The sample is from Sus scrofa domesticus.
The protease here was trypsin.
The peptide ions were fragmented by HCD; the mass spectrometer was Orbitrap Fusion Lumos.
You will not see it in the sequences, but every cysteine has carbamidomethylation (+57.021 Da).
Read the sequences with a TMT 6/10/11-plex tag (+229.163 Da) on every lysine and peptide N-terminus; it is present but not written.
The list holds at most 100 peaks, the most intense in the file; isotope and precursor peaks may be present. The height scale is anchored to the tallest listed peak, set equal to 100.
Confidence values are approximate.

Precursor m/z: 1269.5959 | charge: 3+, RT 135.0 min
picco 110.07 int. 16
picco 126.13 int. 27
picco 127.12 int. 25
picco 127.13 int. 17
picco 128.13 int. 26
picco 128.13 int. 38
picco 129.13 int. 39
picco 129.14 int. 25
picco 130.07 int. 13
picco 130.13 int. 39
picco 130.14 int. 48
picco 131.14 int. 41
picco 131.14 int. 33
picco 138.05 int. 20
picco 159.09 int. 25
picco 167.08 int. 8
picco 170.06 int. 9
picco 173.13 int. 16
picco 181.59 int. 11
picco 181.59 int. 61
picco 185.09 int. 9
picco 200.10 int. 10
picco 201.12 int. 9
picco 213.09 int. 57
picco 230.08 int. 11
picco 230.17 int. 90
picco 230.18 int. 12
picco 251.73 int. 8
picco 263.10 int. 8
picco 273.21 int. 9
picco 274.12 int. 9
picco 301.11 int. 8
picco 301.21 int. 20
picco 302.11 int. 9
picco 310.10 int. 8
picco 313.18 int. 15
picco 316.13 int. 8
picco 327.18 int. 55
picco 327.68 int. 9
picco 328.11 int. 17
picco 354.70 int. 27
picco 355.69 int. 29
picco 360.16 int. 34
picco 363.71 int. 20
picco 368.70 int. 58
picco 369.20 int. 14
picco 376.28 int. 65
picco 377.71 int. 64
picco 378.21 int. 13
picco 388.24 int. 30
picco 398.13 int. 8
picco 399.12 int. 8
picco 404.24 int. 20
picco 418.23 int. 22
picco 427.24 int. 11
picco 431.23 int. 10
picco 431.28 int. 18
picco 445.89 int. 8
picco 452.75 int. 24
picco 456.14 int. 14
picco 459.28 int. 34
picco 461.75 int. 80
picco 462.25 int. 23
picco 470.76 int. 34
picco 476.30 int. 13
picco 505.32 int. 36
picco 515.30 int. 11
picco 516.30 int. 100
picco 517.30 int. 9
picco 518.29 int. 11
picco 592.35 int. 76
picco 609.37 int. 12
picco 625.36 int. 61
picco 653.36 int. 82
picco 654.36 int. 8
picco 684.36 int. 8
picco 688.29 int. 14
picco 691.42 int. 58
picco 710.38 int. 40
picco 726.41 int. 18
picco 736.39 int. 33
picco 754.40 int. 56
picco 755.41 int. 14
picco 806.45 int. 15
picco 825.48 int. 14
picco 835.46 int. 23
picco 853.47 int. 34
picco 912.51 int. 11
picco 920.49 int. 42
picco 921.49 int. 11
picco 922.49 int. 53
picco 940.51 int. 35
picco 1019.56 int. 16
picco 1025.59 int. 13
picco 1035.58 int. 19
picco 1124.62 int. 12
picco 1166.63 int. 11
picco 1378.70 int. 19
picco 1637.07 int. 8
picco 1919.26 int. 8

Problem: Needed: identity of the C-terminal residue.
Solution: Lysine, written K.

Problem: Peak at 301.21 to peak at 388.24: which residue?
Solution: gap=87.03; residue=serine (S); residue mass=87.03

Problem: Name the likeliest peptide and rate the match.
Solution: ASAGHTVSIAQDDGGADDWETDPDFVNDVSEK
Assignment confidence: 0.99

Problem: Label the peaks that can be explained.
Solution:
ion	m/z
y1+	376.28
y2+	505.32
y3+	592.35
y4+	691.42
y5+	806.45
y6+	920.49
y7+	1019.56
y8+	1166.63
y10+	1378.70
b1+	301.21
b2+	388.24
b3+	459.28
b4+	516.30
b5+	653.36
b5++	327.18
b6+	754.40
b6++	377.71
b7+	853.47
b7++	427.24
b8+	940.51
b8++	470.76
b10+	1124.62
b12++	684.36
b6-H2O+	736.39
b6-H2O++	368.70
b7-H2O+	835.46
b7-H2O++	418.23
b8-H2O+	922.49
b8-H2O++	461.75
b9-H2O+	1035.58
b9-H2O++	518.29
a1+	273.21
a3+	431.28
a5+	625.36
a6+	726.41
a7+	825.48
a8+	912.51
internal TV-CO	173.13
internal DP-CO	185.09
internal AQ	200.10
internal TV	201.12
internal DP	213.09
internal ND	230.08
internal DF	263.10
internal DW-CO	274.12
internal DGGA	301.11
internal DW	302.11
internal IAQ	313.18
internal WE	316.13
internal DPD	328.11
internal PDF	360.16
internal PDFVND	688.29
imm(H)	110.07
imm(W)	159.09
cleaved tag	230.17
tag reporter	126.13
tag reporter	127.12
tag reporter	127.13
tag reporter	128.13
tag reporter	128.13
tag reporter	129.13
tag reporter	129.14
tag reporter	130.13
tag reporter	130.14
tag reporter	131.14
tag reporter	131.14
b5++ isotope	327.68
b6-H2O++ isotope	369.20
b6++ isotope	378.21
b8-H2O++ isotope	462.25
b4+ isotope	517.30
b5+ isotope	654.36
b6+ isotope	755.41
y6+ isotope	921.49